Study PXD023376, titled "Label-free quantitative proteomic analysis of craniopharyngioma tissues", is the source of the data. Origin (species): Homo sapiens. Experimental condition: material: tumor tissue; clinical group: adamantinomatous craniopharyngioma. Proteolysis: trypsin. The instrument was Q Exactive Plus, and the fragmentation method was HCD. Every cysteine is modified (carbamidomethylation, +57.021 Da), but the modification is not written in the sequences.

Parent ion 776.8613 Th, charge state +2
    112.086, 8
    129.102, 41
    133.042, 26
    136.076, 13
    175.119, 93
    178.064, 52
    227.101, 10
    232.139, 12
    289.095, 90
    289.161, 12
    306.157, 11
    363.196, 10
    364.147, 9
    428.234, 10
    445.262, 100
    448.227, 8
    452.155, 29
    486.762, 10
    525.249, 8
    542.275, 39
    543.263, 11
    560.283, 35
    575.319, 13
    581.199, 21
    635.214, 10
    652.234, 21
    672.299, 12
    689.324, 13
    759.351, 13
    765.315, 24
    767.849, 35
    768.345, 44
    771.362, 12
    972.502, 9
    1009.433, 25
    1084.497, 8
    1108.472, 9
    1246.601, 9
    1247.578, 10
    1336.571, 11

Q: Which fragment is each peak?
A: 175.119 = y(1) +R, 445.262 = y(3) +NR, 560.283 = y(4) +N(+0.98), 689.324 = y(5) +E, 972.502 = y(8) +ALV, 486.762 = y(8)^2+, 289.095 = b(2) +CQ, 452.155 = b(3) +Y, 581.199 = b(4) +E, 652.234 = b(5) +A, 765.315 = b(6) +L, 1108.472 = b(9) +VEN(+0.98), 428.234 = y(3)-NH3, 543.263 = y(4)-NH3, 672.299 = y(5)-NH3, 771.362 = y(6)-NH3, 542.275 = y(9)-H2O^2+, 1246.601 = y(10)-H2O, 1247.578 = y(10)-NH3, 635.214 = b(5)-NH3, 133.042 = a(1), 767.849 = p-H2O^2+, 768.345 = p-NH3^2+, 364.147 = internal-YEA, 112.086 = immonium R-NH3, 136.076 = immonium Y

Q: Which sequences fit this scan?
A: CQYEALVEN(+0.98)NRR
ID confidence: 0.99

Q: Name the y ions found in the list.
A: y1, y3, y4, y5 and y8.

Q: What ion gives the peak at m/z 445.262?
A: The ion y(3) accounts for m/z 445.262: the last 3 residues (NRR), charge 1+.